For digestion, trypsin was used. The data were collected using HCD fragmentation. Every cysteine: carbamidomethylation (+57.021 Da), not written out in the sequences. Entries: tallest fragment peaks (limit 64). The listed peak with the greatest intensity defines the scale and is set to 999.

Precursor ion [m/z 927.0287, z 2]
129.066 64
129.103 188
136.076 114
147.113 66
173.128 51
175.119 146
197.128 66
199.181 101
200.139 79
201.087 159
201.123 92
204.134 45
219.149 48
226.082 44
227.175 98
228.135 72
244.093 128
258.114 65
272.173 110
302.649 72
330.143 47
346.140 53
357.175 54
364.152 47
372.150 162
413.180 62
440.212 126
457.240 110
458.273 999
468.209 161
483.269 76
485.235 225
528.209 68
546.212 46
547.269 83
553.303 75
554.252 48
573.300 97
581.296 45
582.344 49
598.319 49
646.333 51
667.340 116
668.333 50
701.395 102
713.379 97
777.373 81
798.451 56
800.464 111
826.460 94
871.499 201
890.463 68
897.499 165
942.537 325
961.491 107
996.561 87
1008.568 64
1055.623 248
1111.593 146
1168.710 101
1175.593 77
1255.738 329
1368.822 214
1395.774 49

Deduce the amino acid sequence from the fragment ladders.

A precursor at m/z 927.0287 with charge 2+ means a neutral mass of 1852.043 Da.

Reading from the C-terminal end, the y series starts at water plus a proton (19.018):
y1 175.119: +156.101 = R
y? 458.273: +283.154 = a gap, not read here
y? 573.300: +115.027 = D
y? 701.395: +128.095 = K
y? 800.464: +99.069 = V
y? 871.499: +71.035 = A
y? 942.537: +71.038 = A
y? 1055.623: +113.086 = L/I
y? 1168.710: +113.087 = L/I
y? 1255.738: +87.028 = S
y? 1368.822: +113.084 = L/I
Beyond the last y ion, up to the whole peptide (MH+): 484.23 = a gap, not read here

Take a proton (1.007) as the start and read the b series from the N-terminus:
b? 129.066: +128.059 = possibly Q, or A + G (order not shown)
b? 372.150: +243.084 = possibly D + Q, or E + N, or G + W (order not shown)
b? 485.235: +113.085 = L/I
b? 598.319: +113.084 = L/I
b? 1395.774: +797.455 = a gap, not read here

From these steps alone: {128.059}{243.084}LLSLLAAVKD{283.154}R. Mass does not tell L from I, so L stands for either.

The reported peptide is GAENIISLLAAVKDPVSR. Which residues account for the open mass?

GA accounts for the 128.059 gap (calc. 128.059).
EN accounts for the 243.084 gap (calc. 243.086).
PVS accounts for the 283.154 gap (calc. 283.153).
The peptide's calculated mass is 1852.042 Da.

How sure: confident
Fragment assignments:
b2 129.07
int IS-CO 173.13
y1 175.12
int PV 197.13
int II-CO 199.18
int NI-CO 200.14
int IS 201.12
int EN-H2O 226.08
int II 227.18
int NI 228.14
int EN 244.09
int ENI 357.18
b4 372.15
a5 457.24
y4 458.27
b5-NH3 468.21
b5 485.24
y5 573.30
b6-NH3 581.30
b6 598.32
b7-H2O 667.34
y6 701.40
y7 800.46
y8 871.50
y9 942.54
y10 1055.62
y11 1168.71
y12 1255.74
y13 1368.82
b14 1395.77
Probably mixed in: EAFTDIDVALMVGAM(+15.99)PR, 2+, precursor 926.45. Ions: b2 201.09, y2 272.17, y5 547.27, y6 646.33, y7 777.37, y8 890.46, y9 961.49, y11 1175.59